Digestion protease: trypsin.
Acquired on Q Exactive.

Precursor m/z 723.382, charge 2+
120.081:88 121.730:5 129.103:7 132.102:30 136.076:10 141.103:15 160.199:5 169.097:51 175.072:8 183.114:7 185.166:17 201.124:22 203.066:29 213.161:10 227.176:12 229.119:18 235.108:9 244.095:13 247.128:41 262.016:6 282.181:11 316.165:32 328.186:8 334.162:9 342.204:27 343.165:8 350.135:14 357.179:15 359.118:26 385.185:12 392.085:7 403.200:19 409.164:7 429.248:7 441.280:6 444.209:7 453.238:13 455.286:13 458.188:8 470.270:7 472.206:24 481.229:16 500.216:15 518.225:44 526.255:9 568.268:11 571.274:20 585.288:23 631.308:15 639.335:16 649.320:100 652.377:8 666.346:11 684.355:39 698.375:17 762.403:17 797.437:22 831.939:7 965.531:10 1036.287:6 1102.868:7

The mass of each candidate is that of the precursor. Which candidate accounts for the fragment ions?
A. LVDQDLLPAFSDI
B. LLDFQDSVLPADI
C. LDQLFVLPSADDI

A (LVDQDLLPAFSDI).

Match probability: 99%
Assigned peaks:
imm F	120.081
y1+	132.102
internal PA-CO	141.103
internal PA	169.097
internal SD-CO	175.072
a2+	185.166
internal SD	203.066
b2+	213.161
internal LL	227.176
y2-H2O+	229.119
internal FS	235.108
internal DQ	244.095
y2+	247.128
internal LPA	282.181
internal PAF	316.165
b3+	328.186
y3+	334.162
internal DLL	342.204
internal FSD	350.135
internal QDL	357.179
internal DQD	359.118
internal PAFS	403.200
internal LPAF	429.248
internal VDQD	458.188
internal DQDL	472.206
y4+	481.229
internal PAFSD	518.225
b5+	571.274
y6-H2O+	631.308
y6+	649.320
b6-H2O+	666.346
b6+	684.355
y7+	762.403
b7+	797.437
b9+	965.531